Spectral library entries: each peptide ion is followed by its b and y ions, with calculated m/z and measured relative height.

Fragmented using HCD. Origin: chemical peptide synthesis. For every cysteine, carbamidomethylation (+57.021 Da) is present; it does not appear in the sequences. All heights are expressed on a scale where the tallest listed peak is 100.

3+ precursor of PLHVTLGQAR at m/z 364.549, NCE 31
174.6051	2	b3^2
175.1190	15	y1
224.1394	2	b4^2
246.1561	15	y2
274.6632	14	b5^2
348.2030	45	b3
374.2146	12	y3
431.2361	100	y4
441.2512	2	y8^2
447.2714	10	b4
544.3202	38	y5
548.3191	8	b5
645.3679	18	y6
744.4363	6	y7

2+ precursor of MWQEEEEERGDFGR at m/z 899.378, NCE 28
175.1190	10	y1
318.1271	7	b2
379.2088	100	y3
446.1856	5	b3
483.2254	4	y8^2
547.7467	5	y9^2
551.2573	5	y5
612.2680	10	y10^2
676.7893	6	y11^2
704.2708	7	b5
707.3583	6	y6
740.8186	6	y12^2
836.4009	6	y7
965.4435	5	y8
1091.3986	4	b8
1247.4998	7	b9
1419.5481	89	b11

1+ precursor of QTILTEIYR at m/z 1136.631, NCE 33
175.1190	100	y1
230.1135	27	b2
343.1976	38	b3
451.2664	64	y3
686.3719	17	b6
799.4560	15	b7

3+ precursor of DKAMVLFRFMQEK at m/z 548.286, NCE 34
147.1128	34	y1
244.1292	17	b2
276.1554	10	y2
315.1663	13	b3
404.2140	3	y3
446.2068	3	b4
481.2680	1	b8^2
493.2498	4	y7^2
535.2545	2	y4
545.2752	2	b5
549.7919	15	y8^2
554.8022	1	b9^2
599.3260	27	y9^2
620.3225	1	b10^2
658.3593	2	b6
664.8463	43	y10^2
682.3229	4	y5
684.3517	2	b11^2
700.3649	100	y11^2
764.4124	1	y12^2
838.4240	3	y6
985.4924	6	y7
1098.5764	7	y8
1197.6449	3	y9

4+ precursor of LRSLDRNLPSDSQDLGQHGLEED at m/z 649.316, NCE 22
134.0448	36	y1
263.0874	13	y2
392.1300	4	y3
442.6909	2	y8^2
484.7854	9	b8^2
533.2692	9	b14^3
634.3413	18	b11^2
677.8573	9	b12^2
678.3435	11	b18^3
697.3506	9	b19^3
735.0453	47	b20^3
741.8866	7	b13^2
778.0595	100	b21^3
799.4001	44	b14^2
821.0737	76	b22^3
855.9421	4	b15^2
884.3745	11	y8
1112.4855	2	y10

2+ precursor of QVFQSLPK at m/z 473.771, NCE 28
147.1128	9	y1
228.1343	12	b2
244.1656	100	y2
286.6738	2	y5^2
357.2496	10	y3
360.2080	28	y6^2
375.2027	7	b3
444.2816	43	y4
703.3774	1	b6
719.4086	79	y6
800.4301	1	b7
818.4771	6	y7

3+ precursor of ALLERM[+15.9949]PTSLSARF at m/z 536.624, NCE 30
185.1284	28	b2
298.2125	6	b3
393.2245	3	y3
439.7402	2	y8^2
480.2565	21	y4
591.3084	11	y10^2
593.3406	8	y5
655.8297	35	y11^2
680.3726	83	y6
712.3718	100	y12^2
730.3916	3	b6
768.9138	5	y13^2
878.4730	5	y8

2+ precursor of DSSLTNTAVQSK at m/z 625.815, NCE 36
147.1128	33	y1
203.0663	29	b2
234.1448	62	y2
290.0983	36	b3
362.2034	83	y3
403.1823	7	b4
461.2718	55	y4
504.2300	7	b5
532.3090	45	y5
633.3566	41	y6
747.3995	53	y7
848.4472	100	y8
961.5313	12	y9
1048.5634	12	y10

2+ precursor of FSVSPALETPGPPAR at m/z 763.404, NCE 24
175.1190	2	y1
235.1077	14	b2
334.1761	8	b3
421.2082	31	b4
440.2616	4	y4
497.2831	2	y5
518.2609	2	b5
553.3036	87	y11^2
589.2980	4	b6
594.3358	47	y6
596.8196	47	y12^2
646.3539	6	y13^2
689.8699	2	y14^2
695.3835	28	y7
702.3821	5	b7
824.4261	30	y8
831.4247	4	b8
932.4724	6	b9
937.5101	15	y9
1008.5472	10	y10
1086.5466	1	b11
1105.6000	100	y11
1192.6321	28	y12
1291.7004	4	y13